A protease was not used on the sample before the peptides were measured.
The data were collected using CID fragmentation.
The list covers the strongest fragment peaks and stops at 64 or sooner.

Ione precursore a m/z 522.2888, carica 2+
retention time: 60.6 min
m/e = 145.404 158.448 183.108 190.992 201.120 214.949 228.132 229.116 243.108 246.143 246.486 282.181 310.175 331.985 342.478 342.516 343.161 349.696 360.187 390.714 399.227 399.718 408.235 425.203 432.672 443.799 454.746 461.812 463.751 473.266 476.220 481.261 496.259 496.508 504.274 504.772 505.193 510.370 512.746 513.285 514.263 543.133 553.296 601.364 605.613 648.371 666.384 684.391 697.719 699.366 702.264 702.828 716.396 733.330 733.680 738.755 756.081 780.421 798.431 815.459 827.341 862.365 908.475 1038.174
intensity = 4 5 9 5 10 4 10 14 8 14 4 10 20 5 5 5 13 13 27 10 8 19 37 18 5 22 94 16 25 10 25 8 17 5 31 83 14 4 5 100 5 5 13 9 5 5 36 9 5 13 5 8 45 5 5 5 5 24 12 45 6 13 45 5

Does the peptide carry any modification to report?
No, none.

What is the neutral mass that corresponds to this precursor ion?
First m/z − 1.00728, then × 2: 1042.563 Da.

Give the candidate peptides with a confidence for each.
EVVDKINQV
Est. probability: 99%

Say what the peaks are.
246.143 (y2 +QV) | 360.187 (y3 +N) | 473.266 (y4 +I) | 601.364 (y5 +K) | 716.396 (y6 +D) | 815.459 (y7 +V) | 408.235 (y7^2+) | 229.116 (b2 +EV) | 684.391 (b6) | 798.431 (b7 +N) | 399.718 (b7^2+) | 463.751 (b8^2+ +Q) | 228.132 (y2-H2O) | 343.161 (y3-NH3) | 699.366 (y6-NH3) | 349.696 (y6-H2O^2+) | 399.227 (y7-H2O^2+) | 310.175 (b3-H2O) | 425.203 (b4-H2O) | 553.296 (b5-H2O) | 666.384 (b6-H2O) | 780.421 (b7-H2O) | 390.714 (b7-H2O^2+) | 908.475 (b8-H2O) | 454.746 (b8-H2O^2+) | 201.120 (a2) | 513.285 (precursor-H2O^2+) | 243.108 (int. NQ)

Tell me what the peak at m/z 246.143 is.
That's y2 at m/z 246.143, in other words the last 2 residues (QV), charge 1+.

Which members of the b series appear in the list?
b2, b6, b7 and b8.

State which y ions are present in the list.
y2, y3, y4, y5, y6 and y7.

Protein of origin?
Nesprin-2 (SYNE2, Q8WXH0), residues 1589 to 1597.